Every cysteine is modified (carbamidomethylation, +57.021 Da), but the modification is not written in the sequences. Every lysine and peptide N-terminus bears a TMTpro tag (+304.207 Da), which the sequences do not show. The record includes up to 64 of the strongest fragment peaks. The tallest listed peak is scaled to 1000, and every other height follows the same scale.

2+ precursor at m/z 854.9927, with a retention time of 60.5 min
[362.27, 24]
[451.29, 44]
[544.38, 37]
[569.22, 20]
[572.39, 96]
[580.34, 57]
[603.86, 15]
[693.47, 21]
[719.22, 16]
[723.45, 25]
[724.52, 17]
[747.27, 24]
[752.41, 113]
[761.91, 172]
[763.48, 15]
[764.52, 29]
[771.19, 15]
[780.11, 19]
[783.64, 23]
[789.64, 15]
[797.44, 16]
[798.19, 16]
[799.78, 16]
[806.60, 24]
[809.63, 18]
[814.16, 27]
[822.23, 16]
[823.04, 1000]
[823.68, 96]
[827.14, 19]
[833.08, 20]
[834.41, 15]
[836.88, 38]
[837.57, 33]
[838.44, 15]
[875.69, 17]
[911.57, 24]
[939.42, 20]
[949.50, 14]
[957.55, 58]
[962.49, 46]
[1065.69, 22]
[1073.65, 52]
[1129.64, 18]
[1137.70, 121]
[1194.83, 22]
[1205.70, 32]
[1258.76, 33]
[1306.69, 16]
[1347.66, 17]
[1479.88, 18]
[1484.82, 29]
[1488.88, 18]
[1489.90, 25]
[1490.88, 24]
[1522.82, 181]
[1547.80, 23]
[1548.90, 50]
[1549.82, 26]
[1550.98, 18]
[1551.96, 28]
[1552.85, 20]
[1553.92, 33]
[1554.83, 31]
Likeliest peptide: GPLPM(+15.99)EAIEK (confidence 90%)
Modified residues: oxidation on M5; Theoretical neutral mass: 1707.9726 Da; Error: -1.0 ppm; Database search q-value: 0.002; Source protein: Coiled-coil and C2 domain-containing protein 1A (CC2D1A, Q6P1N0); Species: Homo sapiens; Observed mass: 1707.971 Da; Stretches of unproven order: P2-L3, P4-E6
Fragment annotation: 362.27 = b1 | 451.29 = y1 | 544.38 = a3 | 572.39 = b3 | 580.34 = y2 | 693.47 = y3 | 764.52 = y4 | 1137.70 = y7 | 1258.76 = b9

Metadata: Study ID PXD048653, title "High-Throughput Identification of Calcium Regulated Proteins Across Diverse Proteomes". The sample analysed here came from Homo sapiens. The sample: strain: HEK293T; material: cell lysate, soluble fraction after heating; treatment: thermal gradient 42-62 °C (PISA); fraction: 3. enzyme=trypsin. The measurements used Orbitrap Eclipse as the mass spectrometer and CID for fragmentation. Low-resolution MS/MS; allow 0.5 m/z on fragment masses.